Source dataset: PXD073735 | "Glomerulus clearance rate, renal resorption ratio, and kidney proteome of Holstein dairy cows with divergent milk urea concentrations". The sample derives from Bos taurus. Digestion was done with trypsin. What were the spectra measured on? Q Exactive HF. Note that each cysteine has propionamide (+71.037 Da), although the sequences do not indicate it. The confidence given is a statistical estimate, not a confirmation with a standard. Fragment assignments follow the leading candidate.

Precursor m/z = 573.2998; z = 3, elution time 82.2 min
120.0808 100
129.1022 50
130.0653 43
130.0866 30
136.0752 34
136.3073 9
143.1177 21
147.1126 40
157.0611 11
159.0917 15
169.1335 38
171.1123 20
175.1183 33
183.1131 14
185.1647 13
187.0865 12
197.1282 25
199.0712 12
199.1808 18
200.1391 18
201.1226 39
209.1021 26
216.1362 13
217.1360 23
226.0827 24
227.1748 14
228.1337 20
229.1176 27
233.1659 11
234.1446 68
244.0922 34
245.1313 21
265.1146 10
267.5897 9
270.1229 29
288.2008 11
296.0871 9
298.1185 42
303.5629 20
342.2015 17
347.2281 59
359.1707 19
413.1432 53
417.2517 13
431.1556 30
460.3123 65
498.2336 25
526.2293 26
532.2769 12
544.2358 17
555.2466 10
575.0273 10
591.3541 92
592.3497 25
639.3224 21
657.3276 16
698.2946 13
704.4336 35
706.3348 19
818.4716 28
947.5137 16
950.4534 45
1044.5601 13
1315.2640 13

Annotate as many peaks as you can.
y1 (147.1126) | y2 (234.1446) | y3 (347.2281) | y4 (460.3123) | y5 (591.3541) | y6 (704.4336) | y7 (818.4716) | y8 (947.5137) | b3 (431.1556) | b4 (544.2358) | b5 (657.3276) | y1-18 (129.1022) | y1-17 (130.0866) | y2-18 (216.1362) | b2-18 (298.1185) | b3-18 (413.1432) | b4-18 (526.2293) | b5-18 (639.3224) | internal DLL (342.2015) | imm. W (159.0917)

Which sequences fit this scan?
EWDLLNENIMLLSK [0.99]

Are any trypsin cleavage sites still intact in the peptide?
Zero.

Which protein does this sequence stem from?
26S proteasome non-ATPase regulatory subunit 12 (PSMD12, Q2KJ25), residues 79 to 92.

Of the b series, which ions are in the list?
b3, b4 and b5.

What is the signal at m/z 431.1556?
m/z 431.1556, ion b3, the first 3 residues (EWD), charge 1+.